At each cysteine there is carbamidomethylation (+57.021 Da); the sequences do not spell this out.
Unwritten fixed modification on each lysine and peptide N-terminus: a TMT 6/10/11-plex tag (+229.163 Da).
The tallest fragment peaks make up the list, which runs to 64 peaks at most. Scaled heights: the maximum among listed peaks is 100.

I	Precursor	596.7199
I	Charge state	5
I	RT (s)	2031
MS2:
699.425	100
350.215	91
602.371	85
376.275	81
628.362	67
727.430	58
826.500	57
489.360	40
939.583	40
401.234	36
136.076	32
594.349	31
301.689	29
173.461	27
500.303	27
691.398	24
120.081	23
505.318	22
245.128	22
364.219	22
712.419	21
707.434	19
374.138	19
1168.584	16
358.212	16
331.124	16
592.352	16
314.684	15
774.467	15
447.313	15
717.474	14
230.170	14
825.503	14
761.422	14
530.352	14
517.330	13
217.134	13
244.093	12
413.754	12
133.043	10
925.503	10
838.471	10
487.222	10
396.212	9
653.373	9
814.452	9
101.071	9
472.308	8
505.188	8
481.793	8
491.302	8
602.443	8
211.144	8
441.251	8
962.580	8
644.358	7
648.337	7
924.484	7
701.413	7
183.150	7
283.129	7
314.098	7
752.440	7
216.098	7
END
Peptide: GNVQVVIPFLTESYSSSQDPPEK
Conf.: confident
Modified residues: only the fixed ones
Theoretical neutral mass: 2978.5643 Da
Residues whose order the peaks leave open: G1-N2, P8-Q18
Marked peaks: 376.275 y(1) | 505.318 y(2) | 602.371 y(3) | 301.689 y(3)^2+ | 699.425 y(4) | 350.215 y(4)^2+ | 814.452 y(5) | 401.234 b(2) | 500.303 b(3) | 628.362 b(4) | 727.430 b(5) | 826.500 b(6) | 939.583 b(7) | 472.308 a(3) | 183.150 int. IP-CO | 211.144 int. IP | 216.098 int. SQ | 217.134 int. PF-CO | 244.093 int. QD | 245.128 int. PF | 331.124 int. SQD | 358.212 int. IPF | 101.071 imm Q | 120.081 imm F | 136.076 imm Y | 230.170 whole tag

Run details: Organism(s): Homo sapiens. Sample details: material: sperm from semen; clinical group: normal. Digestion enzyme: trypsin. Acquired on Orbitrap Fusion with HCD.